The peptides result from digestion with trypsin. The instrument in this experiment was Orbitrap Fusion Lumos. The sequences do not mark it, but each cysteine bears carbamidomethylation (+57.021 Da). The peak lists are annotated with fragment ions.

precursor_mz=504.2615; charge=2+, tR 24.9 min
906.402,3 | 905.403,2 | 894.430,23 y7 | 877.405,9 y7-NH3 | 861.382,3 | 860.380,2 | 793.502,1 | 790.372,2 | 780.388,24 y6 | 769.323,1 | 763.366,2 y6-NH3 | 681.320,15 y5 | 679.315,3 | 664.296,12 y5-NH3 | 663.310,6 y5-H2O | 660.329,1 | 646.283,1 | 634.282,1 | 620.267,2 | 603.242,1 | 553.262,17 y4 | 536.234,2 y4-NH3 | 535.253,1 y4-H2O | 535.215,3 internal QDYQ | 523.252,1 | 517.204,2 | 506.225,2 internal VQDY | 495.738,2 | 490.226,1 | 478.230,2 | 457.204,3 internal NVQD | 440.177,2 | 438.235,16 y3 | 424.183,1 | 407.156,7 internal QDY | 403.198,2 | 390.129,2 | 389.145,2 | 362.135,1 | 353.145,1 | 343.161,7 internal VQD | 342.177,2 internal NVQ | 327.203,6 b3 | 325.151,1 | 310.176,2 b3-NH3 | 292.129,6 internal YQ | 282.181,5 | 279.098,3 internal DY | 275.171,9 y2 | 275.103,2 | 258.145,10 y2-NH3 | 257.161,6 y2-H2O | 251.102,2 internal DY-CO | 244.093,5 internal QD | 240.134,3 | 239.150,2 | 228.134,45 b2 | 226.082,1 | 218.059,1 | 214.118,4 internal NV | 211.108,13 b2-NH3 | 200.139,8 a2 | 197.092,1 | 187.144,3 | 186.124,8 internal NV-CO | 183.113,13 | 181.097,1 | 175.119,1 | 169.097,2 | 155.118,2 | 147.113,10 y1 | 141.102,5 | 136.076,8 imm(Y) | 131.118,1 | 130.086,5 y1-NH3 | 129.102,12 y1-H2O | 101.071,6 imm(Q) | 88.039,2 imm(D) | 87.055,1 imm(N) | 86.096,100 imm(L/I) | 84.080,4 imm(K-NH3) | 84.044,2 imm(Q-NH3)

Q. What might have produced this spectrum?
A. INVQDYQK
Reliability: 99%
Alternatives: none

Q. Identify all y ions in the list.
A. y1, y2, y3, y4, y5, y6 and y7.

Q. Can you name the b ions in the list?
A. b2 and b3.

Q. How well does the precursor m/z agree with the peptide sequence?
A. m/z (calc) = 504.2615; error = +0.1 ppm.